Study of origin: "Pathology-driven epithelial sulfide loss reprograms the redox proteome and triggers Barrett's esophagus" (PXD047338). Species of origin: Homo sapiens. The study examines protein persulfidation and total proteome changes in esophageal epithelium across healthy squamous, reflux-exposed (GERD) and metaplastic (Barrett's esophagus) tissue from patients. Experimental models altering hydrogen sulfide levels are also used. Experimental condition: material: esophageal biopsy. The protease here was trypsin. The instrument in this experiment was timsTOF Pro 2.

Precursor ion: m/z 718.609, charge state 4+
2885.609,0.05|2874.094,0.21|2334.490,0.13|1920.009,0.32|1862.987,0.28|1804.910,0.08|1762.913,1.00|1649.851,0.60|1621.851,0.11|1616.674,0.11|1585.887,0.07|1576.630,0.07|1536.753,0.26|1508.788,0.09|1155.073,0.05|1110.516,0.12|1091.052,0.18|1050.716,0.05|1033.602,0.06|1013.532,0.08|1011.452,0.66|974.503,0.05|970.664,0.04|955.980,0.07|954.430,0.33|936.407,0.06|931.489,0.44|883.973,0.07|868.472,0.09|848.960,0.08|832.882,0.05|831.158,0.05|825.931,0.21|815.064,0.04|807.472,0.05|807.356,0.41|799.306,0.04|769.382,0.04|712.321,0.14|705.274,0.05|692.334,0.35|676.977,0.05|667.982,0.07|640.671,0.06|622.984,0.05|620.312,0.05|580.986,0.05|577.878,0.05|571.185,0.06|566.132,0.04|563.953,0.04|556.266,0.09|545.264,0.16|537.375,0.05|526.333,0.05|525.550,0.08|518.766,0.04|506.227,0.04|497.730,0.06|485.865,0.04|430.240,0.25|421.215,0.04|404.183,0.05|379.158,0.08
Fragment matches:
404.183 b7++
430.240 y4
506.227 y9++
545.264 y5
692.334 y6
807.356 y7
936.407 y8-H2O
954.430 y8
1011.452 y9
1110.516 y10
1155.073 b21-H2O++
Plausible peptides:
1. YTQSNGRRPFGISALIVGFDFDGTPR [90%]
Mods: none | Calculated mass: 2870.4464 Da | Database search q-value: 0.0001 | Source protein: Proteasome subunit alpha type-7 (PSMA7, O14818) | Residues: 118-143 | Precursor neutral mass: 2870.407 Da | Residues the ladder does not order: Y1-R7, R8-I16, G23-R26